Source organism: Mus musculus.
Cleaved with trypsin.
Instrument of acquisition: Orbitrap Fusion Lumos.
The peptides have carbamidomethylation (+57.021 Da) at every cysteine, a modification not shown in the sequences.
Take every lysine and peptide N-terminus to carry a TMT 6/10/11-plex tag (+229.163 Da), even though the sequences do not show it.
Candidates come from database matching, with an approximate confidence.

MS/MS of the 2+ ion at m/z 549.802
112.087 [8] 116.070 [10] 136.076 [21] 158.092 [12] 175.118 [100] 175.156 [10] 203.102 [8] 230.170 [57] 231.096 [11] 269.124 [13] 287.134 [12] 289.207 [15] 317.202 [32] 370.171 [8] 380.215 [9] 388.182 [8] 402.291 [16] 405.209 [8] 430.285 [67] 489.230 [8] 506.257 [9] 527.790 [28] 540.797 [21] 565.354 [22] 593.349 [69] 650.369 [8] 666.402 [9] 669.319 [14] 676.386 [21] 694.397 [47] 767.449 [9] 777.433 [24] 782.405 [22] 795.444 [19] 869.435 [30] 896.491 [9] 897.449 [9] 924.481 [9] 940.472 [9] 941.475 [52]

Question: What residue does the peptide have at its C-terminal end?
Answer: Arginine, R.

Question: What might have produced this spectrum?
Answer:
* SLYTTER (prob. 99%)

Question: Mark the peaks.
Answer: 175.118 = y1, 593.349 = b3, 430.285 = b2, 230.170 = intact tag, 694.397 = b4, 317.202 = b1, 777.433 = b5-H2O, 565.354 = a3, 782.405 = y6, 540.797 = precursor-H2O++, 676.386 = b4-H2O, 136.076 = immonium Y, 795.444 = b5, 402.291 = a2, 289.207 = a1, 669.319 = y5, 158.092 = y1-NH3, 287.134 = y2-NH3, 231.096 = int(TE), 767.449 = a5, 666.402 = a4, 924.481 = b6, 506.257 = y4, 896.491 = a6, 405.209 = y3, 203.102 = int(TT), 112.087 = immonium R-NH3, 489.230 = y4-NH3, 388.182 = y3-NH3

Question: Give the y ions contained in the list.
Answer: y1, y3, y4, y5 and y6.

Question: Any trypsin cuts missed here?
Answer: None.

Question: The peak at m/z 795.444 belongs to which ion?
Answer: m/z 795.444 is b5: the first 5 residues (SLYTT), charge 1+.